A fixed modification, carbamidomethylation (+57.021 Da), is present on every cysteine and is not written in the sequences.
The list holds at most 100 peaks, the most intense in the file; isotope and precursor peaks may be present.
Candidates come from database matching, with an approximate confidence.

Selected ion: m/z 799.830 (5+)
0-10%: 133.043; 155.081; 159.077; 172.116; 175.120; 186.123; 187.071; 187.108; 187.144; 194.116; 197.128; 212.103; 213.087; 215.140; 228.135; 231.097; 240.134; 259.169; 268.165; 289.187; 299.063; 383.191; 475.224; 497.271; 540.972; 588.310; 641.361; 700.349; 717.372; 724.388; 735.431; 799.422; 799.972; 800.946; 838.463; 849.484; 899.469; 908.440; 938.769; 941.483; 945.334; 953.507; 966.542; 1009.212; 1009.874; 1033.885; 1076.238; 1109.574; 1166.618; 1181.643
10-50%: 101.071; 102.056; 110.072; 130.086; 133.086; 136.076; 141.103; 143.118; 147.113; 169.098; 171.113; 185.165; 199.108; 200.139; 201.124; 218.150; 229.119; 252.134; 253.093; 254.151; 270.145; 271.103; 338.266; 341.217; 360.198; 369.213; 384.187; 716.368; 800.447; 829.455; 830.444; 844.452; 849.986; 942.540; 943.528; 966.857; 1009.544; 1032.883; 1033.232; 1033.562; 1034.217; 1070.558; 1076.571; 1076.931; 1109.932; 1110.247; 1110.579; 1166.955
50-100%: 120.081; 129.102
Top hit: TPAVEGLTEAEEEELRAELTKVEEEIVTLRQVLAAK as its M+1 isotope (85%); else TPAVEGLTEAEEEELRAELTKVEEEIVTLRQ[Deamidated]VLAAK (5%)
The extra dalton could be deamidation or an isotope peak.
Mods: none
Elemental formula: C173H293N45O62
Calculated monoisotopic mass: 3993.1158 Da
Explained intensity: 32%
Protein: Tumor protein D54 (TPD52L2, O43399)
Location: 35-70
Observed mass: 3994.114 Da (M+1 peak)
Identified fragments (top candidate): 101.071: imm Q, 102.056: imm E, 129.102: y(1)-H2O, 130.086: y(1)-NH3, 147.113: y(1), 171.113: a(2), 172.116: a(2) isotope, 199.108: b(2), 200.139: y(2)-H2O, 201.124: y(2)-NH3, 218.150: y(2), 252.134: b(3)-H2O, 270.145: b(3), 289.187: y(3), 341.217: a(4), 369.213: b(4), 735.431: y(13)++, 849.484: y(15)++, 849.986: y(15)++ isotope, 1009.212: y(26)+++, 1009.544: y(26)+++ isotope, 1009.874: y(26)+++ 2nd isotope, 1032.883: y(27)+++, 1070.558: b(29)+++, 1109.574: y(29)+++

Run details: Sample organism: Homo sapiens. Experimental condition: material: peripheral blood mononuclear cells; treatment: untreated control; extract: cytoplasmic proteins; method: LC-MS/MS, Q Exactive. The protease used was trypsin. Fragmentation was done with HCD.